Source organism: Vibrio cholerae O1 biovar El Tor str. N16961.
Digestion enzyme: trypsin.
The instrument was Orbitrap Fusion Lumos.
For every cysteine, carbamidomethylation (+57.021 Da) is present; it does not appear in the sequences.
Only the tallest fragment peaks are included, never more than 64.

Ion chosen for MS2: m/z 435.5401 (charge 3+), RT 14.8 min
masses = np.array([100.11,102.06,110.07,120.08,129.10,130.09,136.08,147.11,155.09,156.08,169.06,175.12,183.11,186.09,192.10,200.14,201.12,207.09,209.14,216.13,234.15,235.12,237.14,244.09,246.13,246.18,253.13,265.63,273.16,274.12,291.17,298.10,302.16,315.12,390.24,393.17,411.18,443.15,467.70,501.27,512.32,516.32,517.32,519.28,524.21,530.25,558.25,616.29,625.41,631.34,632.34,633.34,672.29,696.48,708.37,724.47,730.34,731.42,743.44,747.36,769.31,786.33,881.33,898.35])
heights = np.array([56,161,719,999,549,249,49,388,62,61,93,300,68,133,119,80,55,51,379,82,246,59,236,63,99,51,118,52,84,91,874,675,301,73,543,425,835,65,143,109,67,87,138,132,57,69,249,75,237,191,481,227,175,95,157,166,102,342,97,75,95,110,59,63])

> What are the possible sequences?
HCIFNNEVGSK
Certainty: very high, 99%

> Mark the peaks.
102.06 imm. E; 110.07 imm. H; 120.08 imm. F; 129.10 y1-18; 130.09 y1-17; 147.11 y1; 216.13 y2-18; 234.15 y2; 244.09 internal NE; 246.13 internal CI-28; 273.16 y3-18; 274.12 internal CI; 291.17 y3; 298.10 b2; 390.24 y4; 393.17 b3-18; 411.18 b3; 501.27 y5-18; 519.28 y5; 530.25 a4; 558.25 b4; 616.29 y6-17; 672.29 b5; 730.34 y7-17; 747.36 y7; 769.31 b6-17; 786.33 b6; 898.35 b7-17

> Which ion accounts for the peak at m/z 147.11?
The peak at m/z 147.11 belongs to y1, i.e. the last residue (K), charge 1+.